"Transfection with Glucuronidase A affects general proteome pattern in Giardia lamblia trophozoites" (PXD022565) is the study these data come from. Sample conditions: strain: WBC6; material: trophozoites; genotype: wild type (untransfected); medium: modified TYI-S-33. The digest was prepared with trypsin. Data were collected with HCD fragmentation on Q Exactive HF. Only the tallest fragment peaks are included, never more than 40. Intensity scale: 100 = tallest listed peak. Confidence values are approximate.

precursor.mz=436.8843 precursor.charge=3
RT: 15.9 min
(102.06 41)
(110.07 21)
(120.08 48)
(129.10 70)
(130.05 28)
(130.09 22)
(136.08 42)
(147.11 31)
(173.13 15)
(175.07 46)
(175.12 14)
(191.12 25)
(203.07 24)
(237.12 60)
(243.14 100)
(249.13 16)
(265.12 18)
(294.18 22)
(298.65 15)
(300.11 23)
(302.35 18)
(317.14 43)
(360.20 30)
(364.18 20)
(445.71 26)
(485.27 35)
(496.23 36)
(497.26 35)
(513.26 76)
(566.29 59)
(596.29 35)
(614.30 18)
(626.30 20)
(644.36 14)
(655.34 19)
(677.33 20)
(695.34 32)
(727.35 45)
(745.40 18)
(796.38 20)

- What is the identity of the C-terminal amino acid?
  K, lysine.

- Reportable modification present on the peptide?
  Yes, namely carbamidomethylation on C1.

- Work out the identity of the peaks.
  147.11 is y1 +K | 294.18 is y2 +F | 566.29 is y5 +GNT | 695.34 is y6 +E | 796.38 is y7 +T | 317.14 is b2 +C(+57.02)R | 513.26 is b4 +PV | 614.30 is b5 +T | 129.10 is y1-H2O | 130.09 is y1-NH3 | 677.33 is y6-H2O | 300.11 is b2-NH3 | 496.23 is b4-NH3 | 596.29 is b5-H2O | 298.65 is b5-H2O 2+ | 485.27 is a4 | 102.06 is immonium E | 120.08 is immonium F

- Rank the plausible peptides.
  C(+57.02)RPVTEGNTFK
Confidence: almost certain
Likely co-fragmented peptide: DSLTYTEHGQR (3+, m/z 436.21): 175.12 is y1 | 203.07 is b2 | 360.20 is y3 | 497.26 is y4 | 626.30 is y5 | 727.35 is y6